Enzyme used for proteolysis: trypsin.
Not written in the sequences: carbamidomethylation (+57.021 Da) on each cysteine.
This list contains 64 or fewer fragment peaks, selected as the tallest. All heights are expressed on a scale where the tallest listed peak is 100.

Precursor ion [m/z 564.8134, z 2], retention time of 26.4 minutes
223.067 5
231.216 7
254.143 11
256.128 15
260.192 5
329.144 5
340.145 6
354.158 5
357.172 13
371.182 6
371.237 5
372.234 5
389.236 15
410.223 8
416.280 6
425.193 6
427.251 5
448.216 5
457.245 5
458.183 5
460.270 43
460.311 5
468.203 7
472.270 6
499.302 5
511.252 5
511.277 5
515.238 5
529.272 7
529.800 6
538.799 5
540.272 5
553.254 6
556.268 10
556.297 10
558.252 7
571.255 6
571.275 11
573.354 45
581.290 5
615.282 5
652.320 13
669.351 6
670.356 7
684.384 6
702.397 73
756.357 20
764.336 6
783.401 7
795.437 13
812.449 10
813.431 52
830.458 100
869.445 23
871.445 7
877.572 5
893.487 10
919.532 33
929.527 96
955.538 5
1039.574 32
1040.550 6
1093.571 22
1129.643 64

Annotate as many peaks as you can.
y2	260.192
y3	389.236
y4	460.270
y5	573.354
y6	702.397
y7	830.458
y8	929.527
b5	556.268
b6	669.351
b8	869.445
y6-18	684.384
y7-18	812.449
y7-17	813.431
y9-18	1039.574
y9-17	1040.550
b6-17	652.320
prec-17^2	556.297
internal-VQE	357.172
internal-IAEL	427.251

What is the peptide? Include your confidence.
AQVQEIAELK, 99%

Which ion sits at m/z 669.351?
m/z 669.351 corresponds to b6, i.e. the first 6 residues (AQVQEI), charge 1+.

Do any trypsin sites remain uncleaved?
It has none.